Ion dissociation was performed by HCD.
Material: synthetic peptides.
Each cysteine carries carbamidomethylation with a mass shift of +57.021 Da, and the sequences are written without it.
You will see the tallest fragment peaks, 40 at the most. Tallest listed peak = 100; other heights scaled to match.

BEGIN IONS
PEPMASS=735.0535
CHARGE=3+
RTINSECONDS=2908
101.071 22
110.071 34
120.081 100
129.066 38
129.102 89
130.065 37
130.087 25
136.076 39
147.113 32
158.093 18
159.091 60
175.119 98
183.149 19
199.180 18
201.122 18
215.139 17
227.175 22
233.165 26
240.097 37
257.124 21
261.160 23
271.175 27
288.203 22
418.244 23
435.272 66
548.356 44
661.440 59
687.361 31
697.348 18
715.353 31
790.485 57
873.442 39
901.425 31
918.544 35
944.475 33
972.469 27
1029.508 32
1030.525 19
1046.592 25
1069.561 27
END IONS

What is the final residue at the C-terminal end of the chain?
R (arginine).

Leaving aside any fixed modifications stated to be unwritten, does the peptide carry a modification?
No.

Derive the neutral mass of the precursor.
2202.139 Da, i.e. (m/z − 1.00728) × 3.

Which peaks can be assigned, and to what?
101.071 = imm Q, 120.081 = imm F, 129.066 = internal-AG, 158.093 = y1-17, 159.091 = imm W, 175.119 = y1, 199.180 = internal-LI-28, 227.175 = internal-LI, 233.165 = internal-IF-28, 257.124 = internal-QQ, 261.160 = internal-IF, 271.175 = y2-17, 288.203 = y2, 418.244 = y3-17, 435.272 = y3, 548.356 = y4, 661.440 = y5, 687.361 = a6, 697.348 = b6-18, 715.353 = b6, 790.485 = y6, 873.442 = a7, 901.425 = b7, 918.544 = y7, 944.475 = a8, 972.469 = b8, 1046.592 = y8

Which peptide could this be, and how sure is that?
1) ECVRGLWAGQQQELIFLR (prob. 99%)

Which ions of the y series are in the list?
y1, y2, y3, y4, y5, y6, y7 and y8.

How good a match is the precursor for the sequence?
Theory gives m/z 735.0529; the error is then +0.9 ppm.

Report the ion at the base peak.
The identity of the m/z 120.081 peak is imm F: the immonium ion of phenylalanine.